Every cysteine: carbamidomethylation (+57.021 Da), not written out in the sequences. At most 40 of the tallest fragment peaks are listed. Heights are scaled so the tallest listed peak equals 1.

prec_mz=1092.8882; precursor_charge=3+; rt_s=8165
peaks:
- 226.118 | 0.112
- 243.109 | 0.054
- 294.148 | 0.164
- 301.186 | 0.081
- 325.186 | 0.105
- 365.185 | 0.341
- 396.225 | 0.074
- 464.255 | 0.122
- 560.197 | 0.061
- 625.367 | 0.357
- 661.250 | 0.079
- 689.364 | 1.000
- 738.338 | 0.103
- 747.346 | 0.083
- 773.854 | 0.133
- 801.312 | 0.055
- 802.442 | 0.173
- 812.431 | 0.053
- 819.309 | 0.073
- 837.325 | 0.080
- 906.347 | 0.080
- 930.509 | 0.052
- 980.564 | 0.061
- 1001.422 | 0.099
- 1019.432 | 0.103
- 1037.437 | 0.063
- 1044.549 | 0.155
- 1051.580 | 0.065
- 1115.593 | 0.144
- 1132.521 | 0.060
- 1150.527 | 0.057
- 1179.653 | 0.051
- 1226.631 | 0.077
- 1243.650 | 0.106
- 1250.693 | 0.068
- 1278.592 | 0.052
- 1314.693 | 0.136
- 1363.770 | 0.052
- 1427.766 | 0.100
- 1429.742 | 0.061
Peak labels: 226.12: int. PQ, 243.11: int. QN, 294.15: y2, 301.19: y3-CH4SO, 325.19: int. PQV, 365.19: y3, 396.23: int. PQVA, 464.26: y4, 560.20: b5-H2O, 625.37: y6-CH4SO, 661.25: b6-H2O, 689.36: y6, 802.44: y7, 819.31: b8-H2O, 837.33: b8, 906.35: b9-H2O, 930.51: y8, 1019.43: b10-H2O, 1037.44: b10, 1044.55: y9, 1115.59: y10, 1132.52: b11-H2O, 1150.53: b11, 1179.65: y11-CH4SO, 1226.63: y11-NH3, 1243.65: y11, 1278.59: b12, 1314.69: y12, 1363.77: y13-CH4SO, 1427.77: y13
Rank 1: ETAEM[Oxidation]TSASILQNTAVSVLAQANQLPQVAM[Oxidation]K
Chance of being right: 99%
Elemental formula: C137H234N38O50S2
Theoretical neutral mass: 3275.6377 Da
Precursor error: +1.5 ppm
Share of listed intensity explained: 84%
Bond coverage: 15 of 30
Measured neutral mass: 3275.643 Da

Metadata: Experimental condition: organism: Bdellovibrio bacteriovorus; material: cells; extract: whole cell extract; method: Q Exactive, HCD, 120 min gradient. Enzyme: trypsin. Fragmented by HCD.